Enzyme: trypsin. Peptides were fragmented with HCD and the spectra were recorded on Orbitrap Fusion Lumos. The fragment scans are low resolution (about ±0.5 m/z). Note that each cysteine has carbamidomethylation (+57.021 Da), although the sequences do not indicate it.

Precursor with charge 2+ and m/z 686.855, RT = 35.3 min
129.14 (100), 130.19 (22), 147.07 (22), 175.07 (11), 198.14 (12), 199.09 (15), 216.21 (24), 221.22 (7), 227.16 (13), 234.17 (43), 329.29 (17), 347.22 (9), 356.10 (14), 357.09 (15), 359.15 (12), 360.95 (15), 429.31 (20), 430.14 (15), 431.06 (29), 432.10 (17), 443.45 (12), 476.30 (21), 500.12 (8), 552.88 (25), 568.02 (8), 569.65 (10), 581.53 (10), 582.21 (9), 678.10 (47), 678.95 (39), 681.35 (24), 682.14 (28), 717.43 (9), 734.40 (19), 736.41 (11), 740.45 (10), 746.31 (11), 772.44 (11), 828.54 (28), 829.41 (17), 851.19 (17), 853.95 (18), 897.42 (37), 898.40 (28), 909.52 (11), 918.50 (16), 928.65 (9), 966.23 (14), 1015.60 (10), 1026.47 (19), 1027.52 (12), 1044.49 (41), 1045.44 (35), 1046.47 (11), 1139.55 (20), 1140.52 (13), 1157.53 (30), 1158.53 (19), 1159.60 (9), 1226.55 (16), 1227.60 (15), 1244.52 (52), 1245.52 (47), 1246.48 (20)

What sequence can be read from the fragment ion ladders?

For the precursor at m/z 686.855 in charge state 2+, the neutral mass is 1371.695 Da.

y series read C-terminus first; origin at water plus a proton (19.018):
y1 147.07: +128.05 = K/Q
y2 234.17: +87.10 = S
y3 347.22: +113.05 = L/I
y? 734.40: +387.18 = a stretch of undetermined residues
y? 897.42: +163.02 = Y
y? 1044.49: +147.07 = F
y? 1157.53: +113.04 = L/I
y? 1244.52: +86.99 = S
Delta mass, final y ion to intact peptide (MH+): 128.18 = K/Q

For the b series, read from the N-terminus and start from a proton (1.007):
b2 216.21: +215.20 = a gap that fits K/Q + S, or N + T (order open)
b3 329.29: +113.08 = L/I
b? 1026.47: +697.18 = a stretch of undetermined residues
b? 1139.55: +113.08 = L/I
b? 1226.55: +87.00 = S
Final b -> MH+ less water: 128.14 = K/Q

Sequence with mass gaps: (K/Q)SLFY<387.18>LS(K/Q). L stands for leucine or isoleucine, which have the same mass.

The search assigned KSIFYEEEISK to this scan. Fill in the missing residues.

EEE accounts for the 387.18 gap (calc. 387.128).
The peptide's calculated mass is 1371.692 Da.

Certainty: near certain
Ions assigned:
129.14  y1-18
147.07  y1
198.14  b2-18
199.09  b2-17
216.21  b2
234.17  y2
329.29  b3
347.22  y3
476.30  y4 or b4
678.10  precursor-18^2+
734.40  y6
897.42  y7
1026.47  b8
1027.52  b8 isotope
1044.49  y8
1139.55  b9
1157.53  y9
1158.53  y9 isotope
1226.55  b10
1244.52  y10
1245.52  y10 isotope